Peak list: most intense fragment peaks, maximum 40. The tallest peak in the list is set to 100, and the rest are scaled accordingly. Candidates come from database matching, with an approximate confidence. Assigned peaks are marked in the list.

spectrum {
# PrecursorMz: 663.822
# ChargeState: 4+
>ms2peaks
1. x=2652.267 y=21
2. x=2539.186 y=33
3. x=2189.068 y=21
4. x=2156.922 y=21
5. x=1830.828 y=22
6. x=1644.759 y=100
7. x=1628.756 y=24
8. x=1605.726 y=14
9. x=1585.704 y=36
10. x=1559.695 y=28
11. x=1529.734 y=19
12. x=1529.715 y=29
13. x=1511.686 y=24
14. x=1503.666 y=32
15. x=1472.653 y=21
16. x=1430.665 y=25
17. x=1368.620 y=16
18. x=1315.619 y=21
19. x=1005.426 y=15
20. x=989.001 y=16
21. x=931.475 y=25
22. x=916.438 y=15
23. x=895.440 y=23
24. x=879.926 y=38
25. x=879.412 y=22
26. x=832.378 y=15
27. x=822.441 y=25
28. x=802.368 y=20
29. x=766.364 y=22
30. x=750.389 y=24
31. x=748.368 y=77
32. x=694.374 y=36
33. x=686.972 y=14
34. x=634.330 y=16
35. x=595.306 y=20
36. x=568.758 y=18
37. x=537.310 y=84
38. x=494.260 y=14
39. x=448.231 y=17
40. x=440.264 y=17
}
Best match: no peptide assigned

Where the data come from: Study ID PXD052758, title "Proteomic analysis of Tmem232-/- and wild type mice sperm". This one is from Mus musculus. Conditions of this sample: material: sperm from caudal epididymis; time: 8 weeks old; multiplexed genotypes: Tmem232 knockout and wild type. The proteins underwent trypsin digestion. Instrument of acquisition: timsTOF Pro. Fragment peaks have been charge-reduced to 1+ wherever their charge could be determined.